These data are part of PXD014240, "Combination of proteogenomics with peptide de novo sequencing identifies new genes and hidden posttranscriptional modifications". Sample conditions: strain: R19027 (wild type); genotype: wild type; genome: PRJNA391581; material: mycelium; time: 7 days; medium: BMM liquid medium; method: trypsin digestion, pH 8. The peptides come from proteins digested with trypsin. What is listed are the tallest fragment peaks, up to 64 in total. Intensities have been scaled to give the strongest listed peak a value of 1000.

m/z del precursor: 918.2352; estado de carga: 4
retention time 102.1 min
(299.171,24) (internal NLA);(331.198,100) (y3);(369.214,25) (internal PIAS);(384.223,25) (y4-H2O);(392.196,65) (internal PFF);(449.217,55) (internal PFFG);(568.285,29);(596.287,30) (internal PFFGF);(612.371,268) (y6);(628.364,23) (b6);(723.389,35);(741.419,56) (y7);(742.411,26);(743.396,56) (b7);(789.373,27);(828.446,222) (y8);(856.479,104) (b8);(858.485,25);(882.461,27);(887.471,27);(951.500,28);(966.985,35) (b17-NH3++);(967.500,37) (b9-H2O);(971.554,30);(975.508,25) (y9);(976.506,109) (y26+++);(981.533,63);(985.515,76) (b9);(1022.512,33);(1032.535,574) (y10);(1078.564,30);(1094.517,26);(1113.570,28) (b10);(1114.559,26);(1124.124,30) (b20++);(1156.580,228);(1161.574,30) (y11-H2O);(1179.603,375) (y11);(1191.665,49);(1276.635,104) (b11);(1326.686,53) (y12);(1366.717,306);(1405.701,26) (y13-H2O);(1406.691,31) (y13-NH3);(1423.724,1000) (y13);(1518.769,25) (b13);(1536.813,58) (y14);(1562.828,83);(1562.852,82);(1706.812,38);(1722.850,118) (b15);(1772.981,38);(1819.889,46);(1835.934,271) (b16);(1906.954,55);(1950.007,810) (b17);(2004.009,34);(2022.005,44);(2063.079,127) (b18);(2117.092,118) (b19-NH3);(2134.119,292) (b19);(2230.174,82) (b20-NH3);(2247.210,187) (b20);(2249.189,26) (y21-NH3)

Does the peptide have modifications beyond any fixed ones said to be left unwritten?
Modifications to report: none.

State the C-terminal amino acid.
Lysine, i.e. K.

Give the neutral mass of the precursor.
Neutral mass: 3668.912 Da; formula: (m/z − 1.00728) × 4.

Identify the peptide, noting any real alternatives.
IIDGKTDIEQYKNGFINLALPFFGFSEPIASPK
Estimated confidence: 0.99
Runners-up: none close
Likely co-fragmented peptide: IEAGQVGINVPIPVPLPMFSFTGNKK, 3+, precursor 918.51. Ions: b10 981.53, y10 1156.58, b12 1191.67, y12 1366.72, y16 1772.98